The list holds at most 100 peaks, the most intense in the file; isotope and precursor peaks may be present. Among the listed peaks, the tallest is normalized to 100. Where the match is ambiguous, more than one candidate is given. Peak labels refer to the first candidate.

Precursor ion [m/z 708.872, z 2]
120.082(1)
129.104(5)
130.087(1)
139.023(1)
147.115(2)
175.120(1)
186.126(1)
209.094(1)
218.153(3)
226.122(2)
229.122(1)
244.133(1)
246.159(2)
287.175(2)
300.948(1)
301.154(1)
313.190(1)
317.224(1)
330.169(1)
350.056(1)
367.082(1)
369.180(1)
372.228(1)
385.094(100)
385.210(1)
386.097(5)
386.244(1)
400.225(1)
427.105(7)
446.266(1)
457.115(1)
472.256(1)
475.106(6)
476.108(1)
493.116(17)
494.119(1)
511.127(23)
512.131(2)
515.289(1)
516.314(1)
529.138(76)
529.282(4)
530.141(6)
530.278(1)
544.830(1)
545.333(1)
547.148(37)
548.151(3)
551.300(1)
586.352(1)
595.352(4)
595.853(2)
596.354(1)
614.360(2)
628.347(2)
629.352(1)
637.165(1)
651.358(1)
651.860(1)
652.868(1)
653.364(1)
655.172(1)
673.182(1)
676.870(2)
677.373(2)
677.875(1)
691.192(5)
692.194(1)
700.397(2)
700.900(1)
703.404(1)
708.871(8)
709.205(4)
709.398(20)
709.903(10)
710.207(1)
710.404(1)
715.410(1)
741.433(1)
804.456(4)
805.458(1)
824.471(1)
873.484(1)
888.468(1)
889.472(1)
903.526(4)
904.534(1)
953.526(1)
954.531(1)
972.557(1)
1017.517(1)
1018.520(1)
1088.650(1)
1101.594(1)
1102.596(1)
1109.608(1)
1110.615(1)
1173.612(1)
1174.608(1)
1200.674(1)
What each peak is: 175.120 = y1, 246.159 = y2, 472.256 = y4, 529.282 = y5, 628.347 = y6, 741.433 = y7, 888.468 = y8, 1017.517 = y9, 1173.612 = y11, 651.358 = y12++, 244.133 = b2, 301.154 = b3, 400.225 = b4, 824.471 = y8-CH4SO, 1109.608 = y11-CH4SO, 226.122 = b2-H2O, 372.228 = a4, 676.870 = p-CH4SO++, 708.871 = p++, 629.352 = y6 iso1, 651.860 = y12++ iso1, 677.373 = p-CH4SO++ iso1, 677.875 = p-CH4SO++ iso2, 889.472 = y8 iso1, 1018.520 = y9 iso1, 1110.615 = y11-CH4SO iso1, 1174.608 = y11 iso1
Peptide: DKGVEM[Oxidation]IVGPEAR
Confidence: very likely
PTMs: oxidation on M6 | Chemical formula: C59H101N17O21S | Calculated monoisotopic mass: 1415.7079 Da | Explained intensity: 9% | Cleavages seen: 11 of 12 | Observed mass: 1415.729 Da | Order not fixed by the main ion series: P10-E11
Probably mixed in: LDTGKVTGTVEVAK/2 at m/z 709.41, with 147.115 = y1, 218.153 = y2, 229.122 = b2, 317.224 = y3, 330.169 = b3, 446.266 = y4, 515.289 = b5, 545.333 = y5, 614.360 = b6, 703.404 = y7, 715.410 = b7, 804.456 = y8, 873.484 = b9, 903.526 = y9, 1088.650 = y11, 1101.594 = b11

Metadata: Conditions of this sample: material: bacterial cells; medium: meat simulation medium; time: exponential growth phase. Cleaved with trypsin. Instrument and fragmentation method: Q Exactive HF-X, HCD.